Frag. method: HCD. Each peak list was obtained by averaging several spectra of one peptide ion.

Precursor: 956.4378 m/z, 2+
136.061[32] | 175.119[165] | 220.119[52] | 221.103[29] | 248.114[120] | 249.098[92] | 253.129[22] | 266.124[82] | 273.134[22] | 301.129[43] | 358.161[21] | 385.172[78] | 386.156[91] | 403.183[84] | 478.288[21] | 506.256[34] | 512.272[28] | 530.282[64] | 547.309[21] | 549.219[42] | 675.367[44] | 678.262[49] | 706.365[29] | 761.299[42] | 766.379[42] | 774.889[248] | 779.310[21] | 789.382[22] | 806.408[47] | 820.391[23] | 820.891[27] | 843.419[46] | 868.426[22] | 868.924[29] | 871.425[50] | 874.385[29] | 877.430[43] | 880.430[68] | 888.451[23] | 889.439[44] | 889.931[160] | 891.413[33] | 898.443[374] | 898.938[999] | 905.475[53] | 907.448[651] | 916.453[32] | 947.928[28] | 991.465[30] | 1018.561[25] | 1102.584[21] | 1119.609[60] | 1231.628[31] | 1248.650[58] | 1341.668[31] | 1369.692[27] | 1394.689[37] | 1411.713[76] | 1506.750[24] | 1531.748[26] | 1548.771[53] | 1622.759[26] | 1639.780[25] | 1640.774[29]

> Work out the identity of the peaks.
175.12 (y1), 478.29 (y3), 266.12 (b2), 403.18 (b3), 547.31 (y4-H3PO4), 675.37 (y6-H3PO4), 806.41 (y7-H3PO4), 905.48 (y8-H3PO4), 1018.56 (y9-H3PO4), 1119.61 (y10-H3PO4), 1248.65 (y11-H3PO4), 1411.71 (y12-H3PO4), 706.37 (y12-H3PO4++), 1548.77 (y13-H3PO4), 774.89 (y13-H3PO4++), 843.42 (y14-H3PO4++), 248.11 (b2-H2O), 249.10 (b2-NH3), 385.17 (b3-H2O), 386.16 (b3-NH3), 549.22 (b4-NH3), 678.26 (b5-NH3), 779.31 (b6-NH3), 891.41 (b7-H2O), 991.47 (b8-NH3), 1639.78 (b14-H3PO4), 820.39 (b14-H3PO4++), 907.45 (prec-H3PO4++), 947.93 (prec-NH3++), 273.13 (int(HY-CO)), 301.13 (int(HY)), 820.89 (b14-H3PO4++ M+1), 1640.77 (b14-H3PO4 M+1)

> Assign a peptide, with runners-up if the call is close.
QHHYETIVMGAS[Phospho]FRR (0.99)